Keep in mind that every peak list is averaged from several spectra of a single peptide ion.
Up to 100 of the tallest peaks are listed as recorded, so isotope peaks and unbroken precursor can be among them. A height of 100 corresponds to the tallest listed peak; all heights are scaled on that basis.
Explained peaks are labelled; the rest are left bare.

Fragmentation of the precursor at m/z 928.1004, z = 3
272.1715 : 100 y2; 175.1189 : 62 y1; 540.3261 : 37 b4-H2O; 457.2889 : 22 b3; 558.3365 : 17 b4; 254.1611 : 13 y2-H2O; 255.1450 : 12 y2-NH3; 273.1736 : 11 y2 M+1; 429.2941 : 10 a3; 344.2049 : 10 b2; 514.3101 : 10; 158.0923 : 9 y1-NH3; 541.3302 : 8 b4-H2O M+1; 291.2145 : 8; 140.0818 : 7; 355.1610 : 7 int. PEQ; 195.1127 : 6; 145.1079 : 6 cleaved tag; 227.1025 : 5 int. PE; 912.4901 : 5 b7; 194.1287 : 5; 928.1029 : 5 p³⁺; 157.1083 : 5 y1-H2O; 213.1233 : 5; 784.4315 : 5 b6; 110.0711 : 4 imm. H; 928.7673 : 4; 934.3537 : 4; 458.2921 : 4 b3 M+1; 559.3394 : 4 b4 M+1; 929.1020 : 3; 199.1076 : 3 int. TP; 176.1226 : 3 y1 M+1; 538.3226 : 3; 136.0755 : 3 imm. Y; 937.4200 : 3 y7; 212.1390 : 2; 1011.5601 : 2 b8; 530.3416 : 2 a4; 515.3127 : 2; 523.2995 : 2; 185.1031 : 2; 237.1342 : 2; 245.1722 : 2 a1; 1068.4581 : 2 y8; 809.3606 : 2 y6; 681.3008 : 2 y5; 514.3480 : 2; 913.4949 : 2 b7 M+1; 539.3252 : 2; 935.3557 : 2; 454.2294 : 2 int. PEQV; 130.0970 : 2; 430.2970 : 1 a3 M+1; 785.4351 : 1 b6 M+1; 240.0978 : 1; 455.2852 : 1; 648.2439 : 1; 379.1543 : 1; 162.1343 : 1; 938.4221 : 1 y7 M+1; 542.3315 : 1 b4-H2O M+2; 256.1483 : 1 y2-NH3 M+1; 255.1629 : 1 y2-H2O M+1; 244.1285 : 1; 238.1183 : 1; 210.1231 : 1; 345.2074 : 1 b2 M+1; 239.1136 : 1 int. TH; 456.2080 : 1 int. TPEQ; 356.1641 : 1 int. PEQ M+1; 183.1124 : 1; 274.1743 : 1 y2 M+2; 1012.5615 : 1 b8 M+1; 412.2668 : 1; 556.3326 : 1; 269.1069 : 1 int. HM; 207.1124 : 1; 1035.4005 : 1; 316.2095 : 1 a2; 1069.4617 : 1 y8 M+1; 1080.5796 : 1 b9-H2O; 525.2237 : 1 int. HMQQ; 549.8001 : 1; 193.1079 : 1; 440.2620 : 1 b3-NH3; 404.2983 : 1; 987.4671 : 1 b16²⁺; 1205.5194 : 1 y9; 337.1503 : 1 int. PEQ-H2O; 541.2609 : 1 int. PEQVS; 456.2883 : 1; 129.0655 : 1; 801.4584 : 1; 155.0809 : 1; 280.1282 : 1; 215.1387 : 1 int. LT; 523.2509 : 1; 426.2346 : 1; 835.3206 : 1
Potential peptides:
- (+144.10)-QALTPEQVSFC(+57.02)ATHMQQYMDPR	0.98
Calculated monoisotopic mass: 2781.2795 Da; Share of listed intensity explained: 81%; Backbone bonds with an ion: 13 of 21; Order not fixed by the main ion series: Q1-A2, P5-E6, S9-T13, Y18-D20

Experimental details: Sampled organism(s): Plasmodium falciparum. Ions fragmented via HCD.